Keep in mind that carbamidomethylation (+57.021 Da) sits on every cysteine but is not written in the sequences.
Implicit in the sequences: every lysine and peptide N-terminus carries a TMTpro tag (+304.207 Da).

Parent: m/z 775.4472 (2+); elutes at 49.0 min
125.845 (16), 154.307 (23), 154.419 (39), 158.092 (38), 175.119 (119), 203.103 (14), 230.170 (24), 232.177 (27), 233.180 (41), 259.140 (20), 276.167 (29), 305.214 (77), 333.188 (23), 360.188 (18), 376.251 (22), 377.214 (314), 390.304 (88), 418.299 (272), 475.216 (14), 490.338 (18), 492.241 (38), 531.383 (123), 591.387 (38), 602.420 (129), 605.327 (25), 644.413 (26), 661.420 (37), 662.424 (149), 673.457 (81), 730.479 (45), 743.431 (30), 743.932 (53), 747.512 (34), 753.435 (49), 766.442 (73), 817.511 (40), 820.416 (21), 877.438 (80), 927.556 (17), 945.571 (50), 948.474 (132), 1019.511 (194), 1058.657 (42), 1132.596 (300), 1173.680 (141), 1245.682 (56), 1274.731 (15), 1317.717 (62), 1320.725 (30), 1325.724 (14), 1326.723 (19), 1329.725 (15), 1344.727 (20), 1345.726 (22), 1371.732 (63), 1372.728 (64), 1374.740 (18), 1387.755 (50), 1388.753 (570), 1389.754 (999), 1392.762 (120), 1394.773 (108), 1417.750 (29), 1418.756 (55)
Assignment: LLAAGSQLDTTR (prob. 99%)
PTMs: only the fixed ones | Theoretical neutral mass: 1548.8796 Da | Precursor error: +0.2 ppm | Explained intensity: 46% | Cleavages seen: 11 of 11 | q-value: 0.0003 | Protein match: E3 ubiquitin-protein ligase UBR4 (Ubr4, A2AN08) | Position in protein: 973-984 | Residues the ladder does not order: none
Assigned peaks: y1-17 = 158.092 | y1 = 175.119 | internal TT = 203.103 | y2-17 = 259.140 | y2 = 276.167 | intact tag = 305.214 | y3-17 = 360.188 | y3 = 377.214 | a1 = 390.304 | b1 = 418.299 | y4-17 = 475.216 | y4 = 492.241 | b2 = 531.383 | b3 = 602.420 | y5 = 605.327 | b4 = 673.457 | b5 = 730.479 | p-18^2+ = 766.442 | b6 = 817.511 | y7 = 820.416 | y8 = 877.438 | b7-18 = 927.556 | b7 = 945.571 | y9 = 948.474 | y10 = 1019.511 | b8 = 1058.657 | y11 = 1132.596 | b9 = 1173.680 | b10 = 1274.731

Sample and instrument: Organism of origin: Mus musculus. Proximity biotinylation with an Arl13b-TurboID knock-in mouse was used to map the proteome of primary cilia in brain and compare it with kidney cilia. Streptavidin-enriched biotinylated proteins from TurboID and control tissues were quantified by multiplexed TMTpro proteomics after high-pH fractionation. Conditions of this sample: extract: streptavidin-enriched biotinylated proteins; fraction: fraction 7. The digestion used trypsin. Fragment ions were generated by HCD.